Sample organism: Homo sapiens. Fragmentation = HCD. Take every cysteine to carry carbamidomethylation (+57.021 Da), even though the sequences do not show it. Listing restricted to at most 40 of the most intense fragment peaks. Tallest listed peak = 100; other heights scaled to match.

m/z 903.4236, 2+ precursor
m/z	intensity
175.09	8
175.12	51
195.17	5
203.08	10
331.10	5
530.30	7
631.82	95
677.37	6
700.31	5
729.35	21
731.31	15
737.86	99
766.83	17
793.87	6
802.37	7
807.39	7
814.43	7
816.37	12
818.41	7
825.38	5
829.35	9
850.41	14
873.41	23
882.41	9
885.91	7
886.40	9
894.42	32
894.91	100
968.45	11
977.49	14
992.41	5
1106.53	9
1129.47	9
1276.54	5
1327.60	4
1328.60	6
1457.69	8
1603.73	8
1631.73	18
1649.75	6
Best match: AMEPDREYHFGQAVR
Assignment confidence: 0.99
Other possibilities: -
Mods: none | Elemental formula: C78H116N24O24S | Theoretical neutral mass: 1804.8315 Da | Precursor mass error: +0.6 ppm | Intensity explained: 82% | Taxon: Homo sapiens
Assignments:
175.09	8	a2
175.12	51	y1
195.17	5	?
203.08	10	b2
331.10	5	?
530.30	7	y5
631.82	95	y10^2+
677.37	6	y6
700.31	5	b6
729.35	21	y12-NH3^2+
731.31	15	b12^2+
737.86	99	y12^2+
766.83	17	b13^2+
793.87	6	y13-NH3^2+
802.37	7	?
807.39	7	?
814.43	7	y7
816.37	12	b14^2+
818.41	7	?
825.38	5	?
829.35	9	b7
850.41	14	?
873.41	23	?
882.41	9	?
885.91	7	?
886.40	9	?
894.42	32	p-H2O^2+
894.91	100	p-NH3^2+
968.45	11	?
977.49	14	y8
992.41	5	b8
1106.53	9	y9
1129.47	9	b9
1276.54	5	b10
1327.60	4	?
1328.60	6	?
1457.69	8	y12-NH3
1603.73	8	a14
1631.73	18	b14
1649.75	6	?